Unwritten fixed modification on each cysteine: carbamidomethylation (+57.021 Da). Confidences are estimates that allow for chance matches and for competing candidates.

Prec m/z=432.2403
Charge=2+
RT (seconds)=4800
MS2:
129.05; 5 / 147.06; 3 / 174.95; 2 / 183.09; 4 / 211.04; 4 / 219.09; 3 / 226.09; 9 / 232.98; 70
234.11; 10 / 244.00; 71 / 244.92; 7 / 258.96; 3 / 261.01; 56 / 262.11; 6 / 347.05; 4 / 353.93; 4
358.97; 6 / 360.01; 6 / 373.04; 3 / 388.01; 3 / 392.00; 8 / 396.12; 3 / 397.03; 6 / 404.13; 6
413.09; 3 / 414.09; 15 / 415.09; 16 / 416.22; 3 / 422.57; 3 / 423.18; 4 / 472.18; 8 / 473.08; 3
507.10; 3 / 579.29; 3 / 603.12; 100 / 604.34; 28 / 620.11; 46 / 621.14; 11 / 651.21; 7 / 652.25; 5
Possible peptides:
- FIMIDPK, very strong
Modified residues: none; Molecular formula: C41H66N8O10S; Calculated monoisotopic mass: 862.4623 Da; Share of listed intensity explained: 70%; Source protein: DNA translocase FtsK (ftsK, Q8X5H9); Location: 1032-1038; Organism: Escherichia coli; Precursor neutral mass: 862.466 Da; Residues whose order the peaks leave open: F1-I2
Explained peaks:
* 603.12 = y5
* 244.00 = y2
* 232.98 = a2
* 261.01 = b2
* 620.11 = b5
* 621.14 = b5 M+1
* 226.09 = y2-18
* 472.18 = y4
* 392.00 = b3
* 358.97 = y3
* 147.06 = y1
* 473.08 = y4 M+1

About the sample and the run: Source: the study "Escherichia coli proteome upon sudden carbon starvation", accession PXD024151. The sample analysed here came from Escherichia coli. The sample: material: cells. Proteolysis: trypsin. Instrument: LTQ Orbitrap Elite; fragmentation: CID. Fragment masses are of low resolution, good to about 0.5 m/z.